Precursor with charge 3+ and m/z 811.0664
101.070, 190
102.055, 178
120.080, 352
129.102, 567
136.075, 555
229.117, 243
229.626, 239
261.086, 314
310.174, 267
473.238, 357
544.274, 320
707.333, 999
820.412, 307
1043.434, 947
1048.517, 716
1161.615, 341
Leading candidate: YPFGAYSEQVQLDLIYAYYK 90%
Molecular formula: C118H163N23O33 | Calculated mass: 2430.1784 Da | Precursor error: -0.4 ppm | Bonds covered: 8 of 19 | Protein's organism: Vibrio cholerae | Residues the ladder does not order: Y1-Q9, V10-Q11, D13-L14, Y19-K20
Matched peaks:
101.070, 190 "immonium Q"
102.055, 178 "immonium E"
120.080, 352 "immonium F"
129.102, 567 "y1-H2O"
136.075, 555 "immonium Y"
229.117, 243 "int. LD"
229.626, 239 "?"
261.086, 314 "?"
310.174, 267 "y2"
473.238, 357 "y3"
544.274, 320 "y4"
707.333, 999 "y5"
820.412, 307 "y6"
1043.434, 947 "b9"
1048.517, 716 "y8"
1161.615, 341 "y9"

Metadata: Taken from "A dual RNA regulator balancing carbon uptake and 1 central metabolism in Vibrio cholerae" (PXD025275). The sample under study is from Vibrio cholerae O1 biovar El Tor str. N16961. Recorded for this sample: material: cell lysate immunoprecipitate; genotype: wild type with empty vector control; treatment: anti-FLAG pull-down; medium: LB; time: mid-log phase. Digestion enzyme: trypsin. Fragmentation: HCD; instrument: Q Exactive Plus.